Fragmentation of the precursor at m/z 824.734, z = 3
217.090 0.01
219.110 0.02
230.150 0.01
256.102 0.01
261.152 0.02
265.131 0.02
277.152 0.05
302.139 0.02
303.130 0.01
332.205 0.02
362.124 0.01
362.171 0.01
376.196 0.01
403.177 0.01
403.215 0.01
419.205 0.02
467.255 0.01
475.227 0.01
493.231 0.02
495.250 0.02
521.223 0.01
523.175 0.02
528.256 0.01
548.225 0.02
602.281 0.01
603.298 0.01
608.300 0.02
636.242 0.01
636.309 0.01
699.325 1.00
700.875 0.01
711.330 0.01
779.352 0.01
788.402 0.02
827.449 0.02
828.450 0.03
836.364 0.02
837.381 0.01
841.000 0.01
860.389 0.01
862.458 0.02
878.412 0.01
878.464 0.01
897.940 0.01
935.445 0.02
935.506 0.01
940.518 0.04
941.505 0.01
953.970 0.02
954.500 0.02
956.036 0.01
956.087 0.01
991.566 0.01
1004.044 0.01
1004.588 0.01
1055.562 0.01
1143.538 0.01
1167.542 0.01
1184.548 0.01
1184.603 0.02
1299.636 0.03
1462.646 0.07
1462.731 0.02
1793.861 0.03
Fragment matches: 602.281 -> y6; 699.325 -> y7 +P; 827.449 -> y8 +K; 940.518 -> y9 +L; 1055.562 -> y10 +D; 1184.603 -> y11 +E; 1299.636 -> y12 +D; 1462.646 -> y13 +Y; 788.402 -> y14(2+) +L; 1793.861 -> y16 +FA; 953.970 -> y17(2+) +L; 1143.538 -> y20(2+) +DTY; 302.139 -> b3 +SVD; 403.177 -> b4 +T; 528.256 -> y5-NH3; 1167.542 -> y11-NH3; 779.352 -> y14-H2O(2+); 1184.548 -> y21-NH3(2+); 548.225 -> b5-H2O; 878.412 -> b15-H2O(2+); 219.110 -> internal FA; 277.152 -> internal YL; 493.231 -> internal DTYL; 521.223 -> internal LYDE
Possible sequences:
* SVDTYLFALYDEDLKPGPGSER 99%
Modified residues: none
Formula: C111H166N26O38
Theoretical neutral mass: 2471.1856 Da
Share of listed intensity explained: 72%
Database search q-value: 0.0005
Taxon: Corchorus olitorius
Order not shown by the fragments: S1-V2, F7-A8, G17-R22

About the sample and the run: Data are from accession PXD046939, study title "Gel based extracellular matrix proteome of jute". The sample was taken from Corchorus olitorius. The sample: strain: O-4; material: seedling. The protein sample was treated with trypsin for digestion. MS used: TripleTOF 6600.